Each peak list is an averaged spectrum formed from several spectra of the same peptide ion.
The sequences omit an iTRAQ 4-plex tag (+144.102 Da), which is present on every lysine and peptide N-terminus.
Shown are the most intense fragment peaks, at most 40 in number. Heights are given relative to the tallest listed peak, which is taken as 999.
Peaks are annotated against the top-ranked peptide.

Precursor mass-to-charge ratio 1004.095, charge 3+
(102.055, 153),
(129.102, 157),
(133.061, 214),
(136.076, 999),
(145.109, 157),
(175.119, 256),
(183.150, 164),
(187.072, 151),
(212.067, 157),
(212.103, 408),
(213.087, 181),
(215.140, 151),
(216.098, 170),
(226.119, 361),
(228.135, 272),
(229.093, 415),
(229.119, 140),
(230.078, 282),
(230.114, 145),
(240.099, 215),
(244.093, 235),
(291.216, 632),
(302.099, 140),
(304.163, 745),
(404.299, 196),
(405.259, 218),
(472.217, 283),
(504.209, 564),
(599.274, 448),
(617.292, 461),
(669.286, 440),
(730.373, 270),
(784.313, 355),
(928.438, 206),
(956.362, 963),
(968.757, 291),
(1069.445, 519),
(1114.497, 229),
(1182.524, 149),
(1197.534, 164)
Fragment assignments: 175.119: y1 | 304.163: y2 | 669.286: y5 | 784.313: y6 | 956.362: y8 | 1069.445: y9 | 1182.524: y10 | 504.209: b3 | 617.292: b4 | 730.373: b5 | 928.438: b7-H3PO4 | 1114.497: b9-H3PO4 | 187.072: internal GE | 215.140: internal TL | 229.119: internal DI | 302.099: internal DGE | 102.055: imm E | 136.076: imm Y | 145.109: whole tag
Sequence: EDDILT[Phospho]DGETLTDGEILGDDYSDER - 90%; else EDDILTDGET[Phospho]LTDGEILGDDYSDER - 5%
Theoretical neutral mass: 3009.2621 Da | Matched intensity: 56% | Backbone bonds with an ion: 10 of 24 | Residues the ladder does not order: E1-D3, T6-E15, G18-D19, Y21-D23

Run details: The sample under study is from Plasmodium falciparum. The fragments were produced by HCD.